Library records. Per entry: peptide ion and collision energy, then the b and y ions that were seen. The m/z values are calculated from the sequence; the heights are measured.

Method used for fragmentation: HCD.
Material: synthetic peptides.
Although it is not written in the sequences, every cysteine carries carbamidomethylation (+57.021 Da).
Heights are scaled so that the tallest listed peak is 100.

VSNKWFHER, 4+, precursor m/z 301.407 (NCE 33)
175.119  100 y1
221.114  19 y3^2
294.648  7 y4^2
304.162  56 y2
441.220  65 y3
588.289  90 y4
774.368  61 y5

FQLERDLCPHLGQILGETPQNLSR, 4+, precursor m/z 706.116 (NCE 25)
175.119  2 y1
262.151  7 y2
276.134  3 b2
309.172  1 y5^2
357.698  85 y6^2
375.235  3 y3
408.222  22 y7^2
472.743  1 y8^2
489.278  10 y4
501.254  2 y9^2
531.755  1 b8^2
532.265  7 b13^3
557.796  2 y10^2
569.959  4 b14^3
607.654  3 b15^3
617.337  9 y5
626.661  4 b16^3
648.811  2 b10^2
669.675  2 b17^3
674.362  2 b5
678.358  3 y18^3
703.358  19 b18^3
705.353  4 b11^2
706.878  49 y13^2
714.389  100 y6
733.864  1 b12^2
789.389  3 b6
797.893  34 b13^2
815.437  13 y7
854.435  62 b14^2
902.473  2 b7
910.977  30 b15^2
939.488  20 b16^2
944.480  3 y8
1001.501  20 y9
1004.009  30 b17^2
1054.533  18 b18^2
1062.504  3 b8

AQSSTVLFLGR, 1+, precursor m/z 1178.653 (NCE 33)
175.119  100 y1
200.103  40 b2
232.140  30 y2
287.135  35 b3
345.224  35 y3
374.167  6 b4
475.215  16 b5
492.293  45 y4
574.283  39 b6
605.377  37 y5
687.367  28 b7
704.445  32 y6
805.493  18 y7
834.436  15 b8
892.525  14 y8
947.520  6 b9
979.557  15 y9
1107.616  4 y10

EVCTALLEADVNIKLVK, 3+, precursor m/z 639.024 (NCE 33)
147.113  48 y1
229.118  24 b2
246.181  22 y2
359.265  20 y3
389.149  13 b3
407.281  14 y7^2
464.795  4 y8^2
487.360  41 y4
500.314  26 y9^2
564.835  30 y10^2
600.444  17 y5
621.377  41 y11^2
677.919  23 y12^2
713.437  28 y13^2
714.487  46 y6
763.961  7 y14^2
813.556  33 y7
843.977  29 y15^2
928.583  50 y8
999.620  97 y9
1128.662  100 y10
1241.746  41 y11
1354.830  6 y12
1425.868  4 y13

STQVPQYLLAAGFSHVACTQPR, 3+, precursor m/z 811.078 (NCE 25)
175.119  1 y1
189.087  2 b2
272.172  1 y2
317.146  20 b3
416.211  16 y7^2
416.214  16 b4
528.256  1 y9^2
630.301  1 y11^2
701.338  2 y13^2
732.346  2 y6
757.880  2 y14^2
814.422  3 y15^2
831.414  1 y7
895.954  4 y16^2
959.983  1 y17^2
968.473  1 y8
1008.510  100 y18^2
1055.505  2 y9
1058.044  7 y19^2
1122.073  3 y20^2
1202.573  1 y10
1259.595  2 y11
1330.632  1 y12
1401.669  2 y13
1514.753  1 y14

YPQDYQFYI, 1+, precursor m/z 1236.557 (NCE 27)
261.123  13 b2
389.182  12 b3
504.209  88 b4
667.272  52 b5
795.331  100 b6
942.399  90 b7
1073.494  20 y8
1105.463  35 b8

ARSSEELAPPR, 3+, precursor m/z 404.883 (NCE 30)
158.092  2 b3^2
175.119  26 y1
185.116  19 y3^2
220.634  4 y4^2
228.146  2 b2
272.172  19 y2
315.178  1 b3
330.651  5 b6^2
369.224  100 y3
387.193  2 b7^2
402.210  7 b4
440.262  52 y4
531.252  26 b5
553.346  15 y5
660.295  90 b6
682.388  3 y6
773.379  28 b7
844.416  3 b8